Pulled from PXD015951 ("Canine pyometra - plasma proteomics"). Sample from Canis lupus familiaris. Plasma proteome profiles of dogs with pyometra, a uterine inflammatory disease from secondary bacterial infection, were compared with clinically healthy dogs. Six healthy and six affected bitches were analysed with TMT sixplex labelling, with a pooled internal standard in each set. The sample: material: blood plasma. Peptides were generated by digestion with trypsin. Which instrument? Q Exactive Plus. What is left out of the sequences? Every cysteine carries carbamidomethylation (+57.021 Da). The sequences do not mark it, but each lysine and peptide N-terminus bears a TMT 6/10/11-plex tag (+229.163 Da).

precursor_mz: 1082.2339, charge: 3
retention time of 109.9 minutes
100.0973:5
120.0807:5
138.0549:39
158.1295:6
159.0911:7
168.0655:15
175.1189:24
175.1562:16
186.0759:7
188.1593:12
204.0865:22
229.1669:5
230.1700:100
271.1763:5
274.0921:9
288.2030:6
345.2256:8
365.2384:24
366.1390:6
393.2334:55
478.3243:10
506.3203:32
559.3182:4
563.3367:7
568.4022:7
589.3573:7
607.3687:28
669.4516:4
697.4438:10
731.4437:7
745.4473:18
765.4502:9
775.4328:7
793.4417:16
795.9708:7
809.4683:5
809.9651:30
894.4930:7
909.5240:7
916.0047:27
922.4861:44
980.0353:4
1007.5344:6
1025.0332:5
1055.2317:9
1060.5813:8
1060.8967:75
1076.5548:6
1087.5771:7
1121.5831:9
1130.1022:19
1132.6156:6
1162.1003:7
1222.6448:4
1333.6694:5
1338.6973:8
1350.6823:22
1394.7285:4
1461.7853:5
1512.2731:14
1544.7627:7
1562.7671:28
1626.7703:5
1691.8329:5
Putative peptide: YLTWEPLKEPDQTNM[Oxidation]FAVTSMLR
Confidence: moderate
Not ruled out: YLTWEPLKEPDQTNMFAVTSM[Oxidation]LR (very weak)
Localization is not certain.
Observed mass: 3243.680 Da
Marked peaks (first sequence): [(230.1700, "cleaved tag"), (1060.8967, "p-CH4SO+++"), (393.2334, "b1"), (922.4861, "b5"), (506.3203, "b2"), (809.9651, "b9++"), (607.3687, "b3"), (1562.7671, "y14-CH4SO"), (916.0047, "b11++"), (175.1189, "y1"), (365.2384, "a1"), (1350.6823, "y12-CH4SO"), (1130.1022, "y18-CH4SO++"), (745.4473, "b8++"), (793.4417, "b4"), (697.4438, "int(EPLK)"), (478.3243, "a2"), (1121.5831, "y10-CH4SO"), (765.4502, "a4"), (894.4930, "a5"), (1162.1003, "y18++"), (775.4328, "b4-H2O"), (589.3573, "b3-H2O"), (568.4022, "int(PLK)"), (1087.5771, "b14++"), (159.0911, "Imm-W"), (909.5240, "int(PLKEPD)"), (1076.5548, "p-NH3+++"), (288.2030, "y2"), (1132.6156, "b7"), (1007.5344, "y9-CH4SO"), (271.1763, "y2-NH3"), (1626.7703, "y14"), (120.0807, "Imm-F"), (980.0353, "b12++")]